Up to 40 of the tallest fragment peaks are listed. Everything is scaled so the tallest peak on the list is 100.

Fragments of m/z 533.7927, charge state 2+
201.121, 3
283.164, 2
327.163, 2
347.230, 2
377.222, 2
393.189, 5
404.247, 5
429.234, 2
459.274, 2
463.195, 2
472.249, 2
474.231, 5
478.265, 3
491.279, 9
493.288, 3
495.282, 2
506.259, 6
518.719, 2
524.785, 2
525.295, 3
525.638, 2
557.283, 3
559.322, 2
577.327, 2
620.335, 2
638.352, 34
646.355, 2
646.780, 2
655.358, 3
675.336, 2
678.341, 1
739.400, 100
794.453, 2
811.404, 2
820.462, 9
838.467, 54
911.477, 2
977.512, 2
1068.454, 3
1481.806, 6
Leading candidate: DLVTFSGISK (99%)
Mass error: +0.2 ppm | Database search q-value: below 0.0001 | Protein match: Transcriptional regulator MraZ (mraZ, A0A1M5FTU9) | Protein positions: 99-108 | Species: Flavobacterium johnsoniae | Measured neutral mass: 1065.571 Da
Marked peaks: y3 = 347.23; y4 = 404.25; y5 = 491.28; y6 = 638.35; y7 = 739.40; y8 = 838.47; b4 = 429.23; y6-H2O = 620.34; y8-H2O = 820.46; a2 = 201.12; precursor-H2O++ = 524.79

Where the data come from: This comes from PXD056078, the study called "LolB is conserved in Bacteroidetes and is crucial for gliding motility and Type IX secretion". The sample was obtained from Flavobacterium johnsoniae. Cleaved with trypsin. The peptides were measured on timsTOF Pro.